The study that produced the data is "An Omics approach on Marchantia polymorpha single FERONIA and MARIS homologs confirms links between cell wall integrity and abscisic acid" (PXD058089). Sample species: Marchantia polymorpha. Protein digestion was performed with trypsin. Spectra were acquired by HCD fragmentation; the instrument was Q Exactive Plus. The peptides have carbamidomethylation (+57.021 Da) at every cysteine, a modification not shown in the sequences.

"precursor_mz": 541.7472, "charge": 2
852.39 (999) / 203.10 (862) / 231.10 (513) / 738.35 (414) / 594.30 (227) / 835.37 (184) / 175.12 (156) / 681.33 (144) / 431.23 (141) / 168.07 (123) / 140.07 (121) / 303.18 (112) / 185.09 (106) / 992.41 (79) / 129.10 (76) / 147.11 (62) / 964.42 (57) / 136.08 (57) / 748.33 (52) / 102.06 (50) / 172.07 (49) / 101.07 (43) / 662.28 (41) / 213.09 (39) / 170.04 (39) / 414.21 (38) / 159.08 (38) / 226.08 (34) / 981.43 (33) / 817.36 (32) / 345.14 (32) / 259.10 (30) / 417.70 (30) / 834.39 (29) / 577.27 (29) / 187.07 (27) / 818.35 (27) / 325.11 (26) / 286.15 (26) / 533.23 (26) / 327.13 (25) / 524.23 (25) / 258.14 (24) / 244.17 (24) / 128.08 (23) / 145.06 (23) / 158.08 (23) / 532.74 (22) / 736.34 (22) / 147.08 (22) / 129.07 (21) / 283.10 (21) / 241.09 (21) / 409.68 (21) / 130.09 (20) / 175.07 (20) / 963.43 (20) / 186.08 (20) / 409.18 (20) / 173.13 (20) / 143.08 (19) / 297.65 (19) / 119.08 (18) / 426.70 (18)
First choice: TENGSYQQR (confidence 99%)
Molecular formula: C43H67N15O18
Precursor error: +0.9 ppm
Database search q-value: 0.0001
Measured neutral mass: 1081.480 Da
Annotated peaks:
- 852.39: y7
- 203.10: a2
- 231.10: b2
- 738.35: y6
- 594.30: y4
- 835.37: y7-NH3
- 175.12: y1
- 681.33: y5
- 431.23: y3
- 303.18: y2
- 964.42: y8-NH3
- 136.08: Imm-Y
- 102.06: Imm-E
- 172.07: int(NG)
- 101.07: Imm-Q
- 213.09: b2-H2O
- 414.21: y3-NH3
- 981.43: y8
- 345.14: b3
- 259.10: int(NGS)
- 417.70: y7-H2O(2+)
- 834.39: y7-H2O
- 577.27: y4-NH3
- 286.15: y2-NH3
- 533.23: precursor-NH3(2+)
- 327.13: b3-H2O
- 145.06: int(GS)
- 532.74: precursor-H2O(2+)
- 241.09: int(NGS-H2O)
- 963.43: y8-H2O
- 297.65: y4(2+)
- 426.70: y7(2+)